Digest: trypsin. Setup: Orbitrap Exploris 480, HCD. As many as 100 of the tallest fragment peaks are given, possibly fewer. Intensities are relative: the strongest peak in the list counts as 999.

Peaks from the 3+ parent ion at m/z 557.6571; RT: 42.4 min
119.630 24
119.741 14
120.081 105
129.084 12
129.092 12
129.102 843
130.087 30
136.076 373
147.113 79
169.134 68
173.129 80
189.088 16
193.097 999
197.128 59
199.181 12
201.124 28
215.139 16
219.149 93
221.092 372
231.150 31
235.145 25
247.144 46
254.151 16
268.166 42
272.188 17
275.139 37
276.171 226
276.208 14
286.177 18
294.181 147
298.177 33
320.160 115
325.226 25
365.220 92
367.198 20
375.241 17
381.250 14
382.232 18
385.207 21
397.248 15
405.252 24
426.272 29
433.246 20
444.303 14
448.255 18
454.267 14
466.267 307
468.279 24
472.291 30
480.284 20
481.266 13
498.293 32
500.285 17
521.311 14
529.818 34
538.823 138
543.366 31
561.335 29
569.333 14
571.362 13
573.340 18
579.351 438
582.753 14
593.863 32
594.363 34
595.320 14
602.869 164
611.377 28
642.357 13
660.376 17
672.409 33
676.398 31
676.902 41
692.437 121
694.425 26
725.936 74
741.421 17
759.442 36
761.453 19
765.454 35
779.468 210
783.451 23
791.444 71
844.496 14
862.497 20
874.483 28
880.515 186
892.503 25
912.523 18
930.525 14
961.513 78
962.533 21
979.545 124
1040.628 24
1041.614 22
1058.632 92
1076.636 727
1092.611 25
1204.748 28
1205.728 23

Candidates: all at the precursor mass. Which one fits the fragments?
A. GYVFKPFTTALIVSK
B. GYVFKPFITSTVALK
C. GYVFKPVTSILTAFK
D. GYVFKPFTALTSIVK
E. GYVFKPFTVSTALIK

Selected: C, GYVFKPVTSILTAFK.

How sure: 99%
Peak annotations:
193.097 a_2
129.102 y_1-H2O
1076.636 y_10
579.351 y_5
136.076 Imm-Y
221.092 b_2
466.267 y_4
276.171 y_2-H2O
779.468 y_7
880.515 y_8
602.869 y_11++
294.181 y_2
538.823 y_10++
692.437 y_6
320.160 b_3
120.081 Imm-F
219.149 int. VF-CO
1058.632 y_10-H2O
365.220 y_3
173.129 int. VT-CO
147.113 y_1
961.513 b_9-H2O
725.936 y_13++
791.444 b_7
169.134 int. PV-CO
197.128 int. PV
247.144 int. VF
268.166 int. LTA-H2O
676.902 y_12++ isotope
594.363 y_11-H2O++ isotope
529.818 y_10-H2O++
298.177 int. PVT
498.293 int. PVTSI
593.863 y_11-H2O++
676.398 y_12++
130.087 y_1-NH3
472.291 int. VFKP
561.335 y_5-H2O
426.272 int. KPVT
611.377 int. PVTSIL
874.483 b_8-H2O
201.124 int. VT
1092.611 b_10
325.226 int. KPV
385.207 int. PVTS
433.246 int. LTAF
862.497 y_8-H2O
761.453 y_7-H2O
448.255 y_4-H2O
286.177 int. LTA
375.241 int. VFK
189.088 int. TS
215.139 int. LT
595.320 b_5
481.266 b_9-H2O++